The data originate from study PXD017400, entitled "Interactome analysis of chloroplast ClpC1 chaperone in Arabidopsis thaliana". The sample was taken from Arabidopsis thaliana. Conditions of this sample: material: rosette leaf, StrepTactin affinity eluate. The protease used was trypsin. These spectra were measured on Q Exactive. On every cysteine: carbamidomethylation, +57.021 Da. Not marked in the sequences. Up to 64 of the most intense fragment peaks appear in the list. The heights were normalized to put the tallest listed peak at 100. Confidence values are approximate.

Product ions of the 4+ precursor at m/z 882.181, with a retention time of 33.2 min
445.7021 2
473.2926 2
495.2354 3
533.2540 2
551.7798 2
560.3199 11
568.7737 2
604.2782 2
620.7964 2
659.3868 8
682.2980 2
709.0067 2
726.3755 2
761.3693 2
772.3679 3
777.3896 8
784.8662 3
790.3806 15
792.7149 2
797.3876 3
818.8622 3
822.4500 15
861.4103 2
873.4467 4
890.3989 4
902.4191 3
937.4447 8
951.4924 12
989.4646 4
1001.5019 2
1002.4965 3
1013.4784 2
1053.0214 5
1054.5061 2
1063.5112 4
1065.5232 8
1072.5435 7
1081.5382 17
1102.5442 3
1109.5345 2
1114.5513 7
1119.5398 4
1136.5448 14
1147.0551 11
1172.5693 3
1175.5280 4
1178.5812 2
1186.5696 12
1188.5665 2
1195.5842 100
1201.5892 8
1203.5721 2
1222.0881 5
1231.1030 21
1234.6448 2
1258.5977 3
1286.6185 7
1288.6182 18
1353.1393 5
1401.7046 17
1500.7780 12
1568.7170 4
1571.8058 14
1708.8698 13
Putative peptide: GKGM[+15.9949]VDSVFQAPMGTGTHHAVLSSYEYVSQGLR
How sure: confident, 99%
Runners-up: none
Bond coverage: 20 of 32 | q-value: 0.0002 | Neutral mass: 3524.695 Da
Peaks accounted for: 533.2540 -> b10++, 560.3199 -> y5+, 568.7737 -> b11++, 604.2782 -> b6+, 659.3868 -> y6+, 709.0067 -> b21+++, 726.3755 -> b8-CH4SO+, 772.3679 -> b8-H2O+, 777.3896 -> y14-H2O++, 790.3806 -> b8+, 797.3876 -> y22+++, 822.4500 -> y7+, 873.4467 -> b9-CH4SO+, 937.4447 -> b9+, 951.4924 -> y8+, 989.4646 -> b28+++, 1001.5019 -> b10-CH4SO+, 1002.4965 -> y18++, 1013.4784 -> b20++, 1053.0214 -> y19++, 1054.5061 -> b21-NH3++, 1065.5232 -> b10+, 1072.5435 -> y20-H2O++, 1081.5382 -> y20++, 1114.5513 -> y9+, 1119.5398 -> b22++, 1136.5448 -> b11+, 1147.0551 -> y21++, 1186.5696 -> y22-H2O++, 1195.5842 -> y22++, 1201.5892 -> y10+, 1222.0881 -> y23-H2O++, 1231.1030 -> y23++, 1286.6185 -> y24-NH3++, 1288.6182 -> y11+, 1401.7046 -> y12+, 1500.7780 -> y13+, 1571.8058 -> y14+, 1708.8698 -> y15+